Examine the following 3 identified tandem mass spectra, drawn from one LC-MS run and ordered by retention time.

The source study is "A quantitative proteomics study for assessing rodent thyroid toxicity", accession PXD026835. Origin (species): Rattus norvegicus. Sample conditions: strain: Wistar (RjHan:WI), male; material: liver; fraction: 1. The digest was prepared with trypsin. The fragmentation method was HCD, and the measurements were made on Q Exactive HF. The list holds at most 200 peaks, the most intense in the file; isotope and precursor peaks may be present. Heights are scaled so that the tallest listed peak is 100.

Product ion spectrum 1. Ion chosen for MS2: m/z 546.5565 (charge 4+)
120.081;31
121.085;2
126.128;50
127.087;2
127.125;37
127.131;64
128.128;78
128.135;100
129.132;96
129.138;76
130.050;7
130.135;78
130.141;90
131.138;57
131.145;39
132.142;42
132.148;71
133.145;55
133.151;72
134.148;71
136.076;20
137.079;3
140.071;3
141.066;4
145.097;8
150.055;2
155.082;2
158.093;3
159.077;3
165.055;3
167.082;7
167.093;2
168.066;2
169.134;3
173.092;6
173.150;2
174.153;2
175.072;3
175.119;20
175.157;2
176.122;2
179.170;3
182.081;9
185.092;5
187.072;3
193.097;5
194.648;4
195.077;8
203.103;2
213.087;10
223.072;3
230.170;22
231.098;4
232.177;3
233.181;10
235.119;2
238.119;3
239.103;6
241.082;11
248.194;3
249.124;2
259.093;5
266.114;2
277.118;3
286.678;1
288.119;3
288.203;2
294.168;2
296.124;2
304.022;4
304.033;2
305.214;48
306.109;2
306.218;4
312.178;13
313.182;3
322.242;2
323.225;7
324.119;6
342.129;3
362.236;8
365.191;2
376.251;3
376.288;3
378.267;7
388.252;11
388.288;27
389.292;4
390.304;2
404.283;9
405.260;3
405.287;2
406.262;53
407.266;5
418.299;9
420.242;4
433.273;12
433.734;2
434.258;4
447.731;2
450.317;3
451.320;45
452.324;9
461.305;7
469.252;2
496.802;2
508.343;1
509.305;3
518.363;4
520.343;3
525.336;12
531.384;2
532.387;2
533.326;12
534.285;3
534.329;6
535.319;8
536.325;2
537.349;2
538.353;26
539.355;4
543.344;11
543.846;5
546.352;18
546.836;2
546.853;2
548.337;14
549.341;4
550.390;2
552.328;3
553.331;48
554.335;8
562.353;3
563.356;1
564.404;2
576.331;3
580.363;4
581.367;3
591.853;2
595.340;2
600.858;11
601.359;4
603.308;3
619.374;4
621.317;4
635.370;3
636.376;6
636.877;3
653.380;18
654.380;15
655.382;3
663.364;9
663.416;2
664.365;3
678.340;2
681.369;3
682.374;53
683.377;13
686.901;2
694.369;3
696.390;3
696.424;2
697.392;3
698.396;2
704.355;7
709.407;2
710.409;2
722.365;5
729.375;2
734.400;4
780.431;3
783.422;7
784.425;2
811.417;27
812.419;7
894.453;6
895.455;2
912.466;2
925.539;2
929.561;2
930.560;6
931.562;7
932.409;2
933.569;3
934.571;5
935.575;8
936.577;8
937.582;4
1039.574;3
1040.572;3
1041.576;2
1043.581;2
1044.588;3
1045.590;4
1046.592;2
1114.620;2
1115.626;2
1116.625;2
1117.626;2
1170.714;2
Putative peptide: (+304.21)-TFEETADK(+304.21)DSK(+304.21)
Estimated confidence: 0.99
Alternative assignments: none close
Monoisotopic mass: 2182.1939 Da; Backbone bonds with an ion: 10 of 10
Assigned peaks: 128.135 [tag reporter], 129.132 [tag reporter], 130.141 [tag reporter], 128.128 [tag reporter], 130.135 [tag reporter], 129.138 [tag reporter], 133.151 [tag reporter], 134.148 [tag reporter], 132.148 [tag reporter], 127.131 [tag reporter], 131.138 [tag reporter], 133.145 [tag reporter], 682.374 [b3], 406.262 [b1], 126.128 [tag reporter], 305.214 [intact tag], 553.331 [b2], 451.320 [y1], 132.142 [tag reporter], 131.145 [tag reporter], 127.125 [tag reporter], 120.081 [imm. F], 811.417 [b4], 538.353 [y2], 653.380 [y3], 654.380 [y3 13C], 548.337 [internal DK(+304.21)], 683.377 [b3 13C], 525.336 [a2], 600.858 [y5^2+], 241.082 [internal EE-18], 543.344 [y4^2+], 213.087 [internal ET-18], 452.324 [y1 13C], 663.364 [internal DK(+304.21)D], 145.097 [internal TA-28], 535.319 [b2-18], 554.335 [b2 13C], 812.419 [b4 13C], 783.422 [a4], 378.267 [a1], 173.092 [internal TA], 636.376 [y6^2+], 894.453 [b5-18], 407.266 [b1 13C], 259.093 [internal EE], 543.846 [y4^2+ 13C], 619.374 [internal ADK(+304.21)], 601.359 [y5^2+ 13C], 306.218 [intact tag 13C], 549.341 [internal DK(+304.21) 13C], 539.355 [y2 13C], 734.400 [internal ADK(+304.21)D], 231.098 [internal ET], 288.119 [internal TAD], 187.072 [internal AD], 159.077 [internal AD-28], 635.370 [y3-18], 277.118 [internal FE], 664.365 [internal DK(+304.21)D 13C], 655.382 [y3 13C2], 520.343 [y2-18], 636.877 [y6^2+ 13C], 121.085 [imm. F 13C], 155.082 [internal TA-18], 249.124 [internal FE-28], 895.455 [b5-18 13C], 784.425 [a4 13C], 686.901 [y7^2+], 203.103 [internal ET-28], 912.466 [b5], 536.325 [b2-18 13C], 591.853 [y5-18^2+]

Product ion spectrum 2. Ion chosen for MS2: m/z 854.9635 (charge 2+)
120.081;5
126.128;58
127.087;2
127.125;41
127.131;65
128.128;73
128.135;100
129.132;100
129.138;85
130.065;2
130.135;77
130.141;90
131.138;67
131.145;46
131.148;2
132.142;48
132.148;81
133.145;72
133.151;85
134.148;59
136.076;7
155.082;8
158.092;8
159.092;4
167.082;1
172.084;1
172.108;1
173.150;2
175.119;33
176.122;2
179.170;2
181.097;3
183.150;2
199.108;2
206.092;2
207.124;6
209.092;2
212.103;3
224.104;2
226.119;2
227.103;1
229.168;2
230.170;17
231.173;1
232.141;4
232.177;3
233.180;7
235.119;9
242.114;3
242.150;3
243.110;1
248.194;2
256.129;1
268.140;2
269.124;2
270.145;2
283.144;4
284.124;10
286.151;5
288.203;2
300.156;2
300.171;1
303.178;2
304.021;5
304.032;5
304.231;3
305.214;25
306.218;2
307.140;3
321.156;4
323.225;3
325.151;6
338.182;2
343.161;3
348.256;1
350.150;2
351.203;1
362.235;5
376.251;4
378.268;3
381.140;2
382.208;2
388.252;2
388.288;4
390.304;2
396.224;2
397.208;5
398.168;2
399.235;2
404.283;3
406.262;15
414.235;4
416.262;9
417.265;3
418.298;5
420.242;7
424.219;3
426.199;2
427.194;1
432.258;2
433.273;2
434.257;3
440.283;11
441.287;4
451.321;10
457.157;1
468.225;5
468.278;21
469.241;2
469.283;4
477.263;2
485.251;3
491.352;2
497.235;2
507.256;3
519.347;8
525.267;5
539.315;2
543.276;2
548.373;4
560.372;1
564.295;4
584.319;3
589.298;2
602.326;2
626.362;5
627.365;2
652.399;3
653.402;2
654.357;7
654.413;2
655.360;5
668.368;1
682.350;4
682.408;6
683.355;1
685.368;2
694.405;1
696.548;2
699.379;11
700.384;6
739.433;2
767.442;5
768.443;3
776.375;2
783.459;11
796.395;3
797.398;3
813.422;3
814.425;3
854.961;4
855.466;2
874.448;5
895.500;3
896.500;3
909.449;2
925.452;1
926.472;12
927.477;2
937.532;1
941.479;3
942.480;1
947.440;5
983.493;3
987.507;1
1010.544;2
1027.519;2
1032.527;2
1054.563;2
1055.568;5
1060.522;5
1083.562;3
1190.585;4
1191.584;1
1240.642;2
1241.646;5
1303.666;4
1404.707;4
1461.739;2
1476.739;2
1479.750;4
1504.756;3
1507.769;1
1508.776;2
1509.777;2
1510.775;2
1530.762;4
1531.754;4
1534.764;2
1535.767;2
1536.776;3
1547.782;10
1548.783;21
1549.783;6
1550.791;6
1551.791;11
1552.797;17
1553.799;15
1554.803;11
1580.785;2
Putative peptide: (+304.21)-TIYTPGSTVFYR
Estimated confidence: 0.99
Alternative assignments: none close
Monoisotopic mass: 1707.9157 Da; Backbone bonds with an ion: 10 of 11
Assigned peaks: 128.135 [tag reporter], 129.132 [tag reporter], 130.141 [tag reporter], 129.138 [tag reporter], 133.151 [tag reporter], 132.148 [tag reporter], 130.135 [tag reporter], 128.128 [tag reporter], 133.145 [tag reporter], 131.138 [tag reporter], 127.131 [tag reporter], 134.148 [tag reporter], 126.128 [tag reporter], 132.142 [tag reporter], 131.145 [tag reporter], 127.125 [tag reporter], 175.119 [y1], 305.214 [intact tag], 406.262 [b1], 926.472 [y8], 783.459 [b4], 519.347 [b2], 158.092 [y1-17], 136.076 [imm. Y], 682.408 [b3], 120.081 [imm. F], 468.225 [y3-17], 854.961 [parent^2+], 1190.585 [y10], 321.156 [y2-17], 1303.666 [y11], 485.251 [y3], 242.114 [internal PGS], 343.161 [internal TPGS], 584.319 [y4], 378.268 [a1], 224.104 [internal PGS-18], 909.449 [y8-17], 589.298 [internal PGSTVF], 338.182 [y2], 1027.519 [y9], 491.352 [a2], 855.466 [parent^2+ 13C], 927.477 [y8 13C], 176.122 [y1 13C], 306.218 [intact tag 13C], 685.368 [y5], 131.148 [tag reporter], 937.532 [b6], 256.129 [internal TPG], 1191.584 [y10 13C]

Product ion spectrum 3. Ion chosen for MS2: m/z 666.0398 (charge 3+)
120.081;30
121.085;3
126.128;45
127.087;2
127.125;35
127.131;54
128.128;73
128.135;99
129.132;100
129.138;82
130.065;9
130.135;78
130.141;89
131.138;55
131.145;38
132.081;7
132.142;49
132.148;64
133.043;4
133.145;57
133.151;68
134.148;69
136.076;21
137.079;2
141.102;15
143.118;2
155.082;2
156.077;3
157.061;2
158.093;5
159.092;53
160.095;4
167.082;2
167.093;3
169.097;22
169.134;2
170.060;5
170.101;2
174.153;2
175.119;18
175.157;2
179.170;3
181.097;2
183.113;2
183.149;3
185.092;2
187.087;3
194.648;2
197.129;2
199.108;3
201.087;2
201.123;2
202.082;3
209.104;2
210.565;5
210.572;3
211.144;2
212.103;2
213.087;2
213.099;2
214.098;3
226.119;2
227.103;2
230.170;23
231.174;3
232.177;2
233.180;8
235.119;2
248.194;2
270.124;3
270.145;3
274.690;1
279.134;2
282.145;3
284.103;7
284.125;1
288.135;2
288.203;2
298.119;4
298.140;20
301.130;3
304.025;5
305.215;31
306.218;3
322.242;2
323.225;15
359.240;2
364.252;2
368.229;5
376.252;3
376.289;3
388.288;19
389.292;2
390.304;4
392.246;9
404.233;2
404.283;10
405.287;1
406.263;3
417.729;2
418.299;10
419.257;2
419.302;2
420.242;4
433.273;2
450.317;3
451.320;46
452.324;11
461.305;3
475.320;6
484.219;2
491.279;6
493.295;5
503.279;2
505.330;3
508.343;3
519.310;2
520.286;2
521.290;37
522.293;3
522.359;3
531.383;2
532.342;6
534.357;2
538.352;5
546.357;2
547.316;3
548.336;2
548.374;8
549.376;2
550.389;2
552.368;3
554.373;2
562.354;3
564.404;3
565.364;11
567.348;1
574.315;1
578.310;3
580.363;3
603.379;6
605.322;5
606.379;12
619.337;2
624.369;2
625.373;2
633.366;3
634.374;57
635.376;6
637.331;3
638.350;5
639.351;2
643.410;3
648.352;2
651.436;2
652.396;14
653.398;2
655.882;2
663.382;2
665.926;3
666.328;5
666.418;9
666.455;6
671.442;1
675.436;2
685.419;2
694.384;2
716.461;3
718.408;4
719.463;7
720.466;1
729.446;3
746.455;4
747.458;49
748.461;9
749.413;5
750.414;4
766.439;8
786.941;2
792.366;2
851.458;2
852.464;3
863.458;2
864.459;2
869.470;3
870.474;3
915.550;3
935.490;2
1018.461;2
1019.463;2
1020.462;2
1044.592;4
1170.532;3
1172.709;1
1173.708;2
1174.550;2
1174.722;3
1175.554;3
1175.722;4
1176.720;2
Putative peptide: (+304.21)-SELLPAEWNSNK(+304.21)
Estimated confidence: 0.99
Alternative assignments: none close
Monoisotopic mass: 1995.0922 Da; Backbone bonds with an ion: 10 of 11
Assigned peaks: 129.132 [tag reporter], 128.135 [tag reporter], 130.141 [tag reporter], 129.138 [tag reporter], 130.135 [tag reporter], 128.128 [tag reporter], 134.148 [tag reporter], 133.151 [tag reporter], 132.148 [tag reporter], 133.145 [tag reporter], 634.374 [b3], 131.138 [tag reporter], 127.131 [tag reporter], 159.092 [imm. W], 132.142 [tag reporter], 747.458 [b4], 451.320 [y1], 126.128 [tag reporter], 131.145 [tag reporter], 521.290 [b2], 127.125 [tag reporter], 305.215 [intact tag], 298.140 [internal PAE], 652.396 [y3], 606.379 [a3], 565.364 [y2], 452.324 [y1 13C], 748.461 [b4 13C], 392.246 [b1], 766.439 [y4], 719.463 [a4], 635.376 [b3 13C], 749.413 [y4-17], 493.295 [a2], 750.414 [y4-17 13C], 160.095 [imm. W 13C], 1044.592 [b7], 915.550 [b6], 522.293 [b2 13C], 306.218 [intact tag 13C], 729.446 [b4-18], 364.252 [a1], 503.279 [b2-18], 653.398 [y3 13C], 548.336 [y2-17], 935.490 [y5-17], 484.219 [internal PAEW], 720.466 [a4 13C]